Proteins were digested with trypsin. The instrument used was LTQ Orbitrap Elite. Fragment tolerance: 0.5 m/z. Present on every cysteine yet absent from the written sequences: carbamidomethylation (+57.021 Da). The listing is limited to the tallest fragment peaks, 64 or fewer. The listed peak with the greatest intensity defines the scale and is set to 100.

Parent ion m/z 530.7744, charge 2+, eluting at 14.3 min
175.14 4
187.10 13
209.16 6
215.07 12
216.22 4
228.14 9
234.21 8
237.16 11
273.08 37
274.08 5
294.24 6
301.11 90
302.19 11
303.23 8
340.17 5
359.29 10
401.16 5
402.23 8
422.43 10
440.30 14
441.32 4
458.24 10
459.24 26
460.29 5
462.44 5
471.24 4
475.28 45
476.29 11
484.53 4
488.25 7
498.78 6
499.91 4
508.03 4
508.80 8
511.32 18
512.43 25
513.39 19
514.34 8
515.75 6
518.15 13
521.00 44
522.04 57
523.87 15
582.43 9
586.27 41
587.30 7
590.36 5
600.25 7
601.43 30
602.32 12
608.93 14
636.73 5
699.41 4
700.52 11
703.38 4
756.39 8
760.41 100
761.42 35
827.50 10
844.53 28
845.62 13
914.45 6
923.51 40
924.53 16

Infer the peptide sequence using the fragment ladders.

With a charge of 2+, the precursor at m/z 530.7744 amounts to 1059.534 Da as a neutral molecule.

y ladder as read from the C-terminus, with water plus a proton (19.018) as the base:
y2 234.21: +215.19 = a gap that fits K/Q + S, or N + T (order open)
y ion 475.28: +241.07 = a gap that fits K/Q + L/I (order open)
y ion 590.36: +115.08 = D
y ion 703.38: +113.02 = L/I
y ion 760.41: +57.03 = G
y ion 923.51: +163.10 = Y
Whole peptide (MH+) minus the last y ion: 137.03 = H

Reading from the N-terminal end, the b series starts at a proton (1.007):
b2 301.11: +300.10 = a gap that fits H + Y, or N + W (order open)
b4 471.24: +170.13 = a gap that fits A + V, or G + L/I (order open)
b5 586.27: +115.03 = D
b6 699.41: +113.14 = L/I
b7 756.39: +56.98 = G
b8 827.50: +71.11 = A
b9 914.45: +86.95 = S
How far from the last b ion to MH+ minus water? 128.08 = K/Q

Peptide match HYGIDLGASK; calc. mass 1059.535 Da. Note that the steps do not separate L from I or K from Q.

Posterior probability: 99%
Ion assignments:
760.41	y8+
301.11	b2+
522.04	parent-H2O++
475.28	y5+
586.27	b5+
923.51	y9+
273.08	a2+
761.42	y8+ M+1
924.53	y9+ M+1
476.29	y5+ M+1
458.24	y5-NH3+
827.50	b8+
756.39	b7+
234.21	y2+
587.30	b5+ M+1
914.45	b9+
590.36	y6+
340.17	b3-H2O+
462.44	y9++
471.24	b4+
703.38	y7+
699.41	b6+